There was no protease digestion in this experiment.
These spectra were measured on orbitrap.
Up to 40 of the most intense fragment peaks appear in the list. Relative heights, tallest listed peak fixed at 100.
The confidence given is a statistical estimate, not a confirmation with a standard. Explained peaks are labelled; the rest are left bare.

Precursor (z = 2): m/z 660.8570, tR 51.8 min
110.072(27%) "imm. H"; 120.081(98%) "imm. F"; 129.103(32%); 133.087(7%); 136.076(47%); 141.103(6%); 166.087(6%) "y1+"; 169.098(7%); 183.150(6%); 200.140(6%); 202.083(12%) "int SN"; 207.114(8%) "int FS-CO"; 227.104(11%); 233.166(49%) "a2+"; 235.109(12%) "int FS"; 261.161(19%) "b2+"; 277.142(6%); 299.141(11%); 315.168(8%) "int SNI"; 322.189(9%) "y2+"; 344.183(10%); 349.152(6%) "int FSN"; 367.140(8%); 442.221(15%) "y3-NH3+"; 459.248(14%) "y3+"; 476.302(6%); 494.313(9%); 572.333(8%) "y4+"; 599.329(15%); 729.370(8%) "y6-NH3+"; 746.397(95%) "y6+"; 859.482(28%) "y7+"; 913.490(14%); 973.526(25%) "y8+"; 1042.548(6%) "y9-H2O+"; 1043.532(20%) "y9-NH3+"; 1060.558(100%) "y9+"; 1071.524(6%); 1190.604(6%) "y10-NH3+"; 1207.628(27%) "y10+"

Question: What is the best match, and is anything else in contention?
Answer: IFSNISSIHRF
Confidence: firm, 99%